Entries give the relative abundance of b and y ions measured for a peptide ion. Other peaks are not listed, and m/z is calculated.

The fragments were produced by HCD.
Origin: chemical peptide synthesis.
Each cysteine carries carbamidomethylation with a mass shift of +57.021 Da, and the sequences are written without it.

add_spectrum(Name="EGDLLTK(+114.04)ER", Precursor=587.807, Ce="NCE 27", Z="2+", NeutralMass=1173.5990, masses=[175.119,187.071,302.098,304.162,380.719,415.182,437.261,494.775,523.285,528.266,546.299,647.347,760.431,871.452,873.515,988.542,1000.495,1045.564], heights=[5.0,1.0,20.0,10.0,3.0,11.0,3.0,2.0,2.0,5.0,23.0,100.0,54.0,1.0,10.0,5.0,1.0,1.0], annotation=["y1","b2","b3","y2","y5(2+)","b4","y6(2+)","y7(2+)","y8(2+)","b5","y3","y4","y5","b7","y6","y7","b8","y8"])

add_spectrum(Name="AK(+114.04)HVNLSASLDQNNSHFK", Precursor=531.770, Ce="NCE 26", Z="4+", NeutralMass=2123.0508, masses=[147.113,294.181,332.680,373.683,389.222,397.191,417.554,431.240,432.738,437.712,449.881,451.241,468.257,495.225,511.773,518.272,550.310,551.767,568.315,595.283,604.299,625.828,630.802,632.315,664.353,674.318,685.012,730.860,746.358,777.437,787.882,837.416,864.469,874.417,989.444,1022.538,1102.528], heights=[12.0,19.0,16.0,6.0,29.0,4.0,3.0,7.0,19.0,18.0,5.0,15.0,13.0,21.0,35.0,36.0,12.0,21.0,10.0,53.0,23.0,24.0,84.0,52.0,14.0,100.0,6.0,25.0,32.0,10.0,13.0,7.0,6.0,18.0,25.0,5.0,5.0], annotation=["y1","y2","b5(2+)","y6(2+)","b6(2+)","y10(3+)","b11(3+)","y3","b7(2+)","y7(2+)","y12(3+)","b3","b8(2+)","y8(2+)","b9(2+)","y4","b4","y9(2+)","b10(2+)","y10(2+)","y16(3+)","b11(2+)","y11(2+)","y5","b5","y12(2+)","y17(3+)","y13(2+)","y6","b6","y14(2+)","y15(2+)","b7","y7","y8","b9","y9"])

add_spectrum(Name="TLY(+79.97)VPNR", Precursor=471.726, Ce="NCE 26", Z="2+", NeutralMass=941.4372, masses=[175.119,215.139,386.215,421.202,458.169,485.283,557.237,728.313,841.397], heights=[3.0,18.0,24.0,15.0,13.0,15.0,3.0,100.0,5.0], annotation=["y1","b2","y3","y6(2+)","b3","y4","b4","y5","y6"])

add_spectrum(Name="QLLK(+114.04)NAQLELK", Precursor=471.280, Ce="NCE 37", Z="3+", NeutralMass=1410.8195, masses=[147.113,242.150,251.665,260.197,355.234,389.239,391.730,455.759,502.324,512.301,529.304,585.846,597.372,630.382,701.419,711.415,815.462,1057.600], heights=[65.0,22.0,2.0,100.0,9.0,31.0,1.0,1.0,70.0,3.0,3.0,1.0,2.0,22.0,21.0,4.0,18.0,3.0], annotation=["y1","b2","y4(2+)","y2","b3","y3","b6(2+)","b7(2+)","y4","b8(2+)","y8(2+)","y9(2+)","b4","y5","y6","b5","y7","y8"])

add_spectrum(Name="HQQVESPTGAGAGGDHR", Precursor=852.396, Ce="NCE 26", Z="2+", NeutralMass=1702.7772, masses=[175.119,266.125,312.178,394.183,493.252,541.248,622.294,709.326,783.866,995.465,1082.497,1211.540,1310.608,1392.614,1438.667], heights=[8.0,47.0,100.0,14.0,26.0,8.0,16.0,14.0,37.0,19.0,28.0,26.0,15.0,55.0,34.0], annotation=["y1","b2","y2","b3","b4","y5","b5","b6","y16(2+)","y11","y12","y13","y14","b15","y15"])

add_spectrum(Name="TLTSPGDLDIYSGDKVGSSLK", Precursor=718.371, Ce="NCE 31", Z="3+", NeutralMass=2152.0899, masses=[147.113,215.139,260.197,316.187,347.229,434.261,489.267,491.282,570.798,590.351,627.340,684.854,741.396,798.909,827.420,875.947,890.494,919.463,969.986,977.526,1140.589,1176.578,1253.674,1368.701,1481.785], heights=[22.5,64.1,7.9,13.5,5.6,2.2,6.7,19.1,5.6,11.2,5.6,4.5,6.7,9.0,16.9,100.0,13.5,21.4,18.0,33.7,37.1,3.4,12.4,11.2,4.5], annotation=["y1","b2","y2","b3","y3","y4","y10(2+)","y5","y11(2+)","y6","y12(2+)","y13(2+)","y14(2+)","y15(2+)","y16(2+)","y17(2+)","y9","y18(2+)","y19(2+)","y10","y11","b11","y12","y13","y14"])

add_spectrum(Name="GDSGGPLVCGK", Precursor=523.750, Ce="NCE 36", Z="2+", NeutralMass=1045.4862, masses=[147.113,173.056,204.134,260.088,317.109,337.189,364.165,365.699,374.131,394.210,463.233,576.317,584.267,673.370,730.392,787.413,874.445], heights=[6.0,22.0,27.0,6.0,3.0,49.0,100.0,6.0,4.0,3.0,55.0,28.0,2.0,52.0,27.0,25.0,12.0], annotation=["y1","b2","y2","b3","b4","y6(2+)","y3","y7(2+)","b5","y8(2+)","y4","y5","b7","y6","y7","y8","y9"])